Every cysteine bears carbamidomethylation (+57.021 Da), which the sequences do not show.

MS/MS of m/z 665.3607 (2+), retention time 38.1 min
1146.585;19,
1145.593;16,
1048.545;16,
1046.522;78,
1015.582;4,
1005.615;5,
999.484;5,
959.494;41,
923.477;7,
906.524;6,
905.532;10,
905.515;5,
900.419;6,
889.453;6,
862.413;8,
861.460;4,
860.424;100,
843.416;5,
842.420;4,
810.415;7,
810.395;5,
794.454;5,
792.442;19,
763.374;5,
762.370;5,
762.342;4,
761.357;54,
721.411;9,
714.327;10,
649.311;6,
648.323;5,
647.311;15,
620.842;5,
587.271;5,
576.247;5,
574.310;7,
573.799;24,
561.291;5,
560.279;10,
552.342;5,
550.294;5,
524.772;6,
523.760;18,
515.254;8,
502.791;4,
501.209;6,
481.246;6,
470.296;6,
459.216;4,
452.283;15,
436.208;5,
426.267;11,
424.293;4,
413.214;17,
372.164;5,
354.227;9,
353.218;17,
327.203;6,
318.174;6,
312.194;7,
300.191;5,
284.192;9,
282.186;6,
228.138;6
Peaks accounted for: 413.214: y3 +HEK | 560.279: y4 +F | 647.311: y5 +S | 761.357: y6 +N | 860.424: y7 +V | 959.494: y8 +V | 1046.522: y9 +S | 523.760: y9^2+ | 1145.593: y10 +V | 284.192: b3 +ALV | 470.296: b5 +SV | 842.420: y7-H2O | 515.254: y9-NH3^2+ | 620.842: y11-H2O^2+ | 353.218: b4-H2O | 452.283: b5-H2O | 300.191: internal-LVS | 372.164: internal-SFH | 501.209: internal-SFHE
Proposed sequence: ALVSVVNSFHEK
Confidence in the match: 99%
Modifications: none
Calculated mass: 1328.7089 Da
Precursor mass error: -1.5 ppm
Explained intensity: 57%
Bond coverage: 8 of 11
From protein: Nesprin-1 (SYNE1, Q8NF91)
Position in protein: 5147-5158
Species: Homo sapiens

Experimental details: This one is from Homo sapiens. Recorded for this sample: material: esophagogastric junction tissue. The protease here was trypsin. Acquired on autoflex.